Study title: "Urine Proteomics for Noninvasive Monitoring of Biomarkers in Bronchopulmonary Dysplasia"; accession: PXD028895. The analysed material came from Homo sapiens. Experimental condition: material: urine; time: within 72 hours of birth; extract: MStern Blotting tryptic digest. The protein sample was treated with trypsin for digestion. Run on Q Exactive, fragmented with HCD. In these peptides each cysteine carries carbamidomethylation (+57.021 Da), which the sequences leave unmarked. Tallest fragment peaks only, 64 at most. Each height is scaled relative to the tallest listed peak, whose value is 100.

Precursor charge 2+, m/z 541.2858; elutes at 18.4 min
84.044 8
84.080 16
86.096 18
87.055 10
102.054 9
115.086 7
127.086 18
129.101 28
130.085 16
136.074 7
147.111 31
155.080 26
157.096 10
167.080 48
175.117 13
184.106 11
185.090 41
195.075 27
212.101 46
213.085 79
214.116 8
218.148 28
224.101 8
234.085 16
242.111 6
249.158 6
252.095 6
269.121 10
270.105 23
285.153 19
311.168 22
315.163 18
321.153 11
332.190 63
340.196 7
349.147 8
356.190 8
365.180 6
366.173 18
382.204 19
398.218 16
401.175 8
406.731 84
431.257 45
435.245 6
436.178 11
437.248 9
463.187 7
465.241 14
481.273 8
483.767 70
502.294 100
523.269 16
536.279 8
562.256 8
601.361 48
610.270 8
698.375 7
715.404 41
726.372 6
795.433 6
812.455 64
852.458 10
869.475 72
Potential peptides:
1. (fo)-SPGPNVAVNAK (confidence 0.55)
2. S(fo)PGPNVAVNAK (confidence 0.30)
The doubt is over which residue is modified.
Protein match: Basement membrane-specific heparan sulfate proteoglycan core protein (HSPG2, P98160) | Organism: Homo sapiens
Peaks accounted for (best match): 84.080 -> Imm-K-NH3 | 87.055 -> Imm-N | 127.086 -> internal PG-CO | 129.101 -> y1-H2O | 130.085 -> y1-NH3 | 147.111 -> y1 | 155.080 -> internal PG | 184.106 -> internal PN-CO | 185.090 -> a2 | 195.075 -> b2-H2O | 212.101 -> internal PN | 213.085 -> b2 | 214.116 -> internal NV | 218.148 -> y2 | 242.111 -> a3 | 252.095 -> b3-H2O | 269.121 -> internal GPN | 270.105 -> b3 | 285.153 -> internal NVA | 311.168 -> internal PNV | 315.163 -> y3-NH3 | 332.190 -> y3 | 349.147 -> b4-H2O | 356.190 -> internal AVNA | 366.173 -> internal PGPN | 382.204 -> internal PNVA | 398.218 -> y8-NH3++ | 406.731 -> y8++ | 431.257 -> y4 | 435.245 -> y9++ | 463.187 -> b5-H2O | 465.241 -> internal PGPNV | 481.273 -> internal PNVAV | 483.767 -> y10++ | 502.294 -> y5 | 536.279 -> internal PGPNVA | 562.256 -> b6-H2O | 601.361 -> y6 | 698.375 -> y7-NH3 | 715.404 -> y7 | 795.433 -> y8-NH3 | 812.455 -> y8 | 852.458 -> y9-NH3 | 869.475 -> y9